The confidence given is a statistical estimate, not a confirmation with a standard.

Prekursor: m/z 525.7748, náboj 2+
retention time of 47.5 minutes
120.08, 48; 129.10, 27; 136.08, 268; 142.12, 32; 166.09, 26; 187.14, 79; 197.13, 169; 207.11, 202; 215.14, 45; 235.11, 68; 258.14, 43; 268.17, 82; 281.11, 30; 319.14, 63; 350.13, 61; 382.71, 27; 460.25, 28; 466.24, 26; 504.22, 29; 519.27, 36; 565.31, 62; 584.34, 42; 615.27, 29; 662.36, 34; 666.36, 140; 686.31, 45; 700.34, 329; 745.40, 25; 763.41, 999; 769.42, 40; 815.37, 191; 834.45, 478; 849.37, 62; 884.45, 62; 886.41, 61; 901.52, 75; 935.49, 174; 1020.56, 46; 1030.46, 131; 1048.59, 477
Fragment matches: 258.14 = y3 +PAA | 565.31 = y6 +AHV | 460.25 = y10++
Matches:
1) MPASVAHVPAA - 0.90
Mods: none | Monoisotopic mass: 1049.5328 Da | Error: +2.1 ppm | Matched intensity: 3% | Bonds covered: 3 of 10 | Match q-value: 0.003 | Protein match: Cbp/p300-interacting transactivator 2 (CITED2, Q99967) | Protein positions: 201-211 | Taxon: Homo sapiens | Neutral mass: 1049.535 Da | Residues whose order the peaks leave open: P2-V5, A6-V8, P9-A11
Another precursor seems to contribute: YADPVNAHY [z=2] - 235.11 = b2 | 319.14 = y2 | 350.13 = b3 | 504.22 = y4 | 700.34 = y6 | 815.37 = y7 | 886.41 = y8

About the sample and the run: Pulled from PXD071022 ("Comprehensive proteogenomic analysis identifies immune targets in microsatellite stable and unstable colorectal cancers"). Sample source (organism): Homo sapiens. The peptides were measured without protease digestion. Instrument used: Orbitrap Ascend.